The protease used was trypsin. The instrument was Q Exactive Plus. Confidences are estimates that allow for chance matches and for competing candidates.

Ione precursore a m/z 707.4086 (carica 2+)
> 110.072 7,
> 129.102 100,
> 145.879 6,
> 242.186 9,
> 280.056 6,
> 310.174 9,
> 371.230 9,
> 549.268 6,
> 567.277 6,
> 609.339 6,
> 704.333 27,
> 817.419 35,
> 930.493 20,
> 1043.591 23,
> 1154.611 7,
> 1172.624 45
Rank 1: IKELIIHQEYK
Estimated probability: 99%
PTMs: none
Formula: C66H108N16O18
Theoretical neutral mass: 1412.8028 Da
Mass error: -0.1 ppm
Bond coverage: 7 of 10
Precursor neutral mass: 1412.803 Da
Fragment matches: 129.102 = y1-H2O; 1172.624 = y9; 817.419 = y6; 704.333 = y5; 1043.591 = y8; 930.493 = y7; 371.230 = b3; 242.186 = b2; 310.174 = y2; 1154.611 = y9-H2O; 110.072 = imm(H); 567.277 = y4; 549.268 = y4-H2O